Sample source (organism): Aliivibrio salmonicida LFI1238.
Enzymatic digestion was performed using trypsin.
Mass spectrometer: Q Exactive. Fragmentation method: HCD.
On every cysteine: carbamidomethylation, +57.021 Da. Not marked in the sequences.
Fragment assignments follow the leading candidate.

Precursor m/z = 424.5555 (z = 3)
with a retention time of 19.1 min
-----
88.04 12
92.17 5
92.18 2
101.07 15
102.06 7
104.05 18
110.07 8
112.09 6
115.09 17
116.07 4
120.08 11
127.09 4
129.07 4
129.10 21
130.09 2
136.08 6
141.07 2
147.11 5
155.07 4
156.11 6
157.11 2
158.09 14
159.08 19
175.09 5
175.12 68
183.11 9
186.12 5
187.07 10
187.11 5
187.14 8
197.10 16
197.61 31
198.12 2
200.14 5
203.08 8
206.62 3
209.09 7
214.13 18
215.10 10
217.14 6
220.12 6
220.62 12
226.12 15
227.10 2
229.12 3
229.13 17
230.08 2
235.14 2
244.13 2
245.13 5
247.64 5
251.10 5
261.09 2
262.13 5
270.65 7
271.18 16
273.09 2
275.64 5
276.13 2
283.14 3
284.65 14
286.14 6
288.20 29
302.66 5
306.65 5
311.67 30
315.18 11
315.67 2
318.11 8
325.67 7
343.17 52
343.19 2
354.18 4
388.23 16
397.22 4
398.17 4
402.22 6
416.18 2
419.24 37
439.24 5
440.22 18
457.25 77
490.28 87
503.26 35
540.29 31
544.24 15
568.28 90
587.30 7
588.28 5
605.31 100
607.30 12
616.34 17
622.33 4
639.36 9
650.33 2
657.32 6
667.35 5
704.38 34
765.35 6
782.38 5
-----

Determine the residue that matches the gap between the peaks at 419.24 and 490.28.
The two peaks differ by 71.04; this matches alanine (A), residue mass 71.04.

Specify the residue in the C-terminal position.
R, that is, arginine.

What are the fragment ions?
175.12 y1 | 288.20 y2 | 419.24 y3 | 490.28 y4 | 605.31 y5 | 704.38 y6 | 214.13 b2 | 343.17 b3 | 440.22 b4 | 220.62 b4(2+) | 568.28 b5 | 284.65 b5(2+) | 667.35 b6 | 782.38 b7 | 157.11 y1-H2O | 158.09 y1-NH3 | 271.18 y2-NH3 | 402.22 y3-NH3 | 587.30 y5-H2O | 588.28 y5-NH3 | 197.10 b2-NH3 | 275.64 b5-H2O(2+) | 276.13 b5-NH3(2+) | 650.33 b6-NH3 | 325.67 b6-NH3(2+) | 765.35 b7-NH3 | 315.18 a3 | 540.29 a5 | 639.36 a6 | 159.08 int. DA-CO | 175.09 int. AM-CO | 187.07 int. DA | 187.11 int. VD-CO | 198.12 int. PQ-CO | 203.08 int. AM | 209.09 int. EP-H2O | 215.10 int. VD | 217.14 int. ML-CO | 226.12 int. PQ | 227.10 int. EP | 245.13 int. ML | 286.14 int. VDA | 318.11 int. DAM | 88.04 Imm-D | 101.07 Imm-Q | 102.06 Imm-E | 104.05 Imm-M | 112.09 Imm-R-NH3

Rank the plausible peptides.
* GREPQVDAMLR (near certain)

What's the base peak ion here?
m/z 605.31 = y5; the last 5 residues (DAMLR), charge 1+.

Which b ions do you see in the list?
b2, b3, b4, b5, b6 and b7.

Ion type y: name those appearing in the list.
y1, y2, y3, y4, y5 and y6.

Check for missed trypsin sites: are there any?
1, C-terminal to R2.